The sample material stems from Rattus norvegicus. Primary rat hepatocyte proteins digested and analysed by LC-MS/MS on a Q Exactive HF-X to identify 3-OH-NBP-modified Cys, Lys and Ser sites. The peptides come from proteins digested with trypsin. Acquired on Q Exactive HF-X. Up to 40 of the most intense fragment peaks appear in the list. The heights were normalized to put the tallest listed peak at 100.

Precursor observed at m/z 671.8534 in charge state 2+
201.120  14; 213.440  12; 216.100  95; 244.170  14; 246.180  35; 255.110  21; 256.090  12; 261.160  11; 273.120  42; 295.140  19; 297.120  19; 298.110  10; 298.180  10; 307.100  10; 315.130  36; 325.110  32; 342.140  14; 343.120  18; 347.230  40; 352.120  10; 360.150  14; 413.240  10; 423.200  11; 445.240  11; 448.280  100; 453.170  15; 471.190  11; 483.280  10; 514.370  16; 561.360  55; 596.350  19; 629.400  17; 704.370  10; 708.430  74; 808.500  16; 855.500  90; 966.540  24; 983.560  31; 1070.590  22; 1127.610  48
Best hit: TNGSQFFITTVK
Match probability: 99%
Next best: n/a
Mods: none; Molecular formula: C61H95N15O19; Theoretical neutral mass: 1341.6929 Da; Bonds covered: 9 of 11; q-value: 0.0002; Protein: Peptidyl-prolyl cis-trans isomerase B (Ppib, P24368); Residues whose order the peaks leave open: T1-N2, V11-K12
Fragment assignments:
216.100	b(2)
246.180	y(2)
255.110	b(3)-18
256.090	b(3)-17
261.160	internal-FI
273.120	b(3)
342.140	b(4)-18
347.230	y(3)
360.150	b(4)
448.280	y(4)
471.190	b(5)-17
483.280	y(8)-18^2
561.360	y(5)
708.430	y(6)
855.500	y(7)
966.540	y(8)-17
983.560	y(8)
1070.590	y(9)
1127.610	y(10)